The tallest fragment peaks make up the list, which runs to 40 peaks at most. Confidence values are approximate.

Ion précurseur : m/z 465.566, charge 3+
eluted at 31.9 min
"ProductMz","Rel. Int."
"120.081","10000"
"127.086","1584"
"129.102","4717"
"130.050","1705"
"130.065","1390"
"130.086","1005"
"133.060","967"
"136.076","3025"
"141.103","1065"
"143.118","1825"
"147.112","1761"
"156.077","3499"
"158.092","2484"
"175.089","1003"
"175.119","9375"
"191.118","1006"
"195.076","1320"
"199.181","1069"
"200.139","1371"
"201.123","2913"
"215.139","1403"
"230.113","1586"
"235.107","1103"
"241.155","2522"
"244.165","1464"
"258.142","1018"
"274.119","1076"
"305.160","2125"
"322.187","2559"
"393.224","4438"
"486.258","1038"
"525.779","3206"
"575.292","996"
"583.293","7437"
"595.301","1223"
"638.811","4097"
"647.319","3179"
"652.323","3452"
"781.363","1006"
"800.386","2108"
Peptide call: TQDRLEGMAAFR (confidence 99%)
Molecular formula: C58H95N19O19S; Calculated mass: 1393.6772 Da; Share of listed intensity explained: 58%; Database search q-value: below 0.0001; Source protein: Enoyl-CoA hydratase domain-containing protein 2, mitochondrial (Echdc2, Q3TLP5); Position in protein: 275-286; Taxon: Mus musculus; Precursor neutral mass: 1393.676 Da; Order not shown by the fragments: R4-L5, M8-A9
Ions assigned: y1 +R = 175.119, y2 +F = 322.187, y3 +A = 393.224, y5 +MA = 595.301, y6 +G = 652.323, y7 +E = 781.363, y9(2+) +RL = 525.779, y10(2+) +D = 583.293, y11(2+) +Q = 647.319, b2 +TQ = 230.113, b7 = 800.386, y1-17 = 158.092, y2-17 = 305.160, y11-17(2+) = 638.811, imm. F = 120.081

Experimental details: The sample is from Mus musculus. Recorded for this sample: material: kidney mitochondrial membranes; genotype: wild type; health: healthy; time: age 4-5 weeks. Peptides were produced with trypsin as the protease. The fragmentation method was HCD, and the measurements were made on Q Exactive HF.